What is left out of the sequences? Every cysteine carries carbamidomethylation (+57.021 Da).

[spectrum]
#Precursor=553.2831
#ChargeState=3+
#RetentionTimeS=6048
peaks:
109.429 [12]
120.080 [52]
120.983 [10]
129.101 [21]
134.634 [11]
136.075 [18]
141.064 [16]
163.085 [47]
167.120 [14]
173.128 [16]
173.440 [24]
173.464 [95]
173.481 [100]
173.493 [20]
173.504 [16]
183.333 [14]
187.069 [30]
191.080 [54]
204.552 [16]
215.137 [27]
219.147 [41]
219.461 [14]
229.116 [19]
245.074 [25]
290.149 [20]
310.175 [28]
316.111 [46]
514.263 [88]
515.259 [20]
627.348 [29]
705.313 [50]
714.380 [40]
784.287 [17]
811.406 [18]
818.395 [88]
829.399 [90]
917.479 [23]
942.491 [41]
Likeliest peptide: ADEISSLLDSLGFYK
P(correct): 0.99
Modified residues: none; Molecular formula: C75H116N16O26; Monoisotopic mass: 1656.8247 Da; Mass error: +1.7 ppm; Share of listed intensity explained: 38%; Backbone bonds with an ion: 8 of 14; Source protein: Seleno M-like protein (ROHU_019176, A0A498LJH1); Protein positions: 48-62; Protein's organism: Labeo rohita
Peak identities: 310.18 [y2 +YK], 514.26 [y4 +GF], 627.35 [y5 +L], 714.38 [y6 +S], 829.40 [y7 +D], 942.49 [y8 +L], 187.07 [b2 +AD], 316.11 [b3 +E], 129.10 [y1-H2O], 811.41 [b8-H2O], 120.08 [immonium F], 136.08 [immonium Y]

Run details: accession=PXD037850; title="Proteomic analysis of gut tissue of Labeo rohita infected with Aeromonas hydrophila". Source species: Labeo rohita. Sample details: material: intestine tissue; treatment: vehicle (PBS injection); time: 48 hours post infection. Proteolysis: trypsin. The instrument in this experiment was Orbitrap Fusion; ions were fragmented by HCD.